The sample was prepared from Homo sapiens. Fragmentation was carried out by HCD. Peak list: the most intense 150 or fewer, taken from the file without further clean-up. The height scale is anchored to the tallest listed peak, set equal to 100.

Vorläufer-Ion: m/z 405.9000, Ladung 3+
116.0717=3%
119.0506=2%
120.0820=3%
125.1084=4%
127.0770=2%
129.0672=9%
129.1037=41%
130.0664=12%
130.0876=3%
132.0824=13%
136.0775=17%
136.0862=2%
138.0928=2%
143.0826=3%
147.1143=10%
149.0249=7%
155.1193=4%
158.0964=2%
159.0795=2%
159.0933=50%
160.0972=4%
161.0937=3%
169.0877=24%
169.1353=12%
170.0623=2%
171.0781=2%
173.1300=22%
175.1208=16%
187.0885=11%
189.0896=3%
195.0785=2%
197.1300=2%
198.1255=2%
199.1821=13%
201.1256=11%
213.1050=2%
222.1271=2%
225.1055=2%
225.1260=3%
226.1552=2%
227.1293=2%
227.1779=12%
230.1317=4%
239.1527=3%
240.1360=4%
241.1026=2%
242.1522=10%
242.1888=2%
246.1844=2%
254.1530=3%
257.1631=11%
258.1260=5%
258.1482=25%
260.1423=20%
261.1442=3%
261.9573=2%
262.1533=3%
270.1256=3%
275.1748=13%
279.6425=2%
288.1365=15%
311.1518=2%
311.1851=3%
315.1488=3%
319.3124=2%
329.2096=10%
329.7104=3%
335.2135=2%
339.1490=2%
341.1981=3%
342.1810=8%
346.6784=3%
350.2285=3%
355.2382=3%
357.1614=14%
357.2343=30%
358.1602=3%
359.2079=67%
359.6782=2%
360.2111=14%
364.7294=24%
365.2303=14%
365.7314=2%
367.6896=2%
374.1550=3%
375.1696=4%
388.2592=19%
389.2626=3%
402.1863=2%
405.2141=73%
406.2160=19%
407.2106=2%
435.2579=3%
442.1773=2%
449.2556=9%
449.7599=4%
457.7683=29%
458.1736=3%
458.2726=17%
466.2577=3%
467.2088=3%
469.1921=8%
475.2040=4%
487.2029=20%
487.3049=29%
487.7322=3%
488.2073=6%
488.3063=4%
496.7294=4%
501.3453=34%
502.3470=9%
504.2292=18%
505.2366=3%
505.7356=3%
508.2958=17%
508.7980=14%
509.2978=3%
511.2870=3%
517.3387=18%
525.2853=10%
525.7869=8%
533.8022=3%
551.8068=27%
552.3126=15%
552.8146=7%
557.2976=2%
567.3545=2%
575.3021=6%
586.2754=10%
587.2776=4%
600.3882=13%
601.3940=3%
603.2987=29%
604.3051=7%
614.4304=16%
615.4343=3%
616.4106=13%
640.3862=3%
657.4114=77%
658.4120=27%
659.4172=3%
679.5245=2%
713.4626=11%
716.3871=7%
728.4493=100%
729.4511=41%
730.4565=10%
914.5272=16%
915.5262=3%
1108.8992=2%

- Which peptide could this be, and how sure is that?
  LSTWAGLKPSR, 99%

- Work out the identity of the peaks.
  129.07 internal AG | 158.10 y1-NH3 | 159.09 immonium W | 160.10 immonium W M+1 | 161.09 internal ST-CO | 171.08 internal ST-H2O | 173.13 a2 | 175.12 y1 | 189.09 internal ST | 201.13 b2 | 226.16 internal KP | 230.13 internal WA-CO | 242.15 internal AGL | 242.19 internal LK | 258.13 internal WA | 260.14 internal TW-CO | 261.14 internal TW-CO M+1 | 262.15 y2 | 270.13 internal TW-H2O | 288.14 internal TW | 315.15 internal WAG | 329.21 y6(2+) | 329.71 y6(2+) M+1 | 341.20 y3-H2O | 342.18 y3-NH3 | 357.16 internal STW-H2O | 359.21 y3 | 360.21 y3 M+1 | 364.73 y7(2+) | 365.23 y7(2+) M+1 | 365.73 y7(2+) M+2 | 375.17 internal STW | 449.26 y8-NH3(2+) | 449.76 y8-NH3(2+) M+1 | 457.77 y8(2+) | 458.27 y8(2+) M+1 | 487.30 y4 | 488.31 y4 M+1 | 508.30 y9(2+) | 508.80 y9(2+) M+1 | 509.30 y9(2+) M+2 | 551.81 y10(2+) | 552.31 y10(2+) M+1 | 552.81 y10(2+) M+2 | 600.39 y5 | 601.39 y5 M+1 | 640.39 y6-NH3 | 657.41 y6 | 658.41 y6 M+1 | 659.42 y6 M+2 | 728.45 y7 | 729.45 y7 M+1 | 730.46 y7 M+2 | 914.53 y8 | 915.53 y8 M+1